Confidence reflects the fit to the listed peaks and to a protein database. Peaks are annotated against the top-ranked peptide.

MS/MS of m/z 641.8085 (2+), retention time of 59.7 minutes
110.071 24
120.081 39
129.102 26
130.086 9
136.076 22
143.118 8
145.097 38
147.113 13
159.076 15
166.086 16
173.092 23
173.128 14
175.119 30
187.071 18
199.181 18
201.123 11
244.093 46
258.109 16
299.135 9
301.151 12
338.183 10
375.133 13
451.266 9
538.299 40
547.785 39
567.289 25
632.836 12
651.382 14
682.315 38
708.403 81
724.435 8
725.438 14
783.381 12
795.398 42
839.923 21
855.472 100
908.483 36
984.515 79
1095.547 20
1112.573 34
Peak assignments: 175.119 [y_1 +R]; 567.289 [y_5]; 682.315 [y_6 +D]; 795.398 [y_7 +I]; 908.483 [y_8 +L]; 187.071 [b_2 +DA]; 244.093 [b_3 +G]; 375.133 [b_4 +M]; 159.076 [a_2]; 136.076 [immonium Y]
ID: DAGMLIDATYGR
Certainty: near certain
Mods: none
Observed mass: 1281.602 Da

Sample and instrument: Proteolysis: trypsin. Note that the data were acquired on Orbitrap Exploris 480 with HCD fragmentation.